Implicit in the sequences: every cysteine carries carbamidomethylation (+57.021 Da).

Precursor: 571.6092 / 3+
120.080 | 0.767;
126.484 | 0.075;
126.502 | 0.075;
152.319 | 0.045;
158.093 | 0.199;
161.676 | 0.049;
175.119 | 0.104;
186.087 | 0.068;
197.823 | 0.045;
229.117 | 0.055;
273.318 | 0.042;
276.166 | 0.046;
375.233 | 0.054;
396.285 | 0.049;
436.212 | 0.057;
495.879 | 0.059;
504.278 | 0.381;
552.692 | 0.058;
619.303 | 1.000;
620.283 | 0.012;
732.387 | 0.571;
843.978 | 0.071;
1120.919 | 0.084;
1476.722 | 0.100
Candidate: NAFDALDSFIDEVTR - 99%
Modified residues: none
Calculated monoisotopic mass: 1711.8053 Da
Mass error: +0.3 ppm
Intensity explained: 80%
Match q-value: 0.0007
From protein: RNA helicase (SMACR_09221, A0A8S8ZEX8)
Precursor neutral mass: 1711.806 Da
Labelled peaks: F immonium at 120.080, a2 at 158.093, y1 at 175.119, b2 at 186.087, internal LD at 229.117, y2 at 276.166, y3 at 375.233, y4 at 504.278, y5 at 619.303, y6 at 732.387

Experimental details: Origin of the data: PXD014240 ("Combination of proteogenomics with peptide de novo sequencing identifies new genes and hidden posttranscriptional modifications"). The sample was obtained from Sordaria macrospora. Conditions of this sample: strain: R19027 (wild type); genotype: wild type; genome: PRJNA391581; material: mycelium; time: 7 days; medium: BMM liquid medium; method: trypsin digestion, pH 8. The digesting enzyme was trypsin.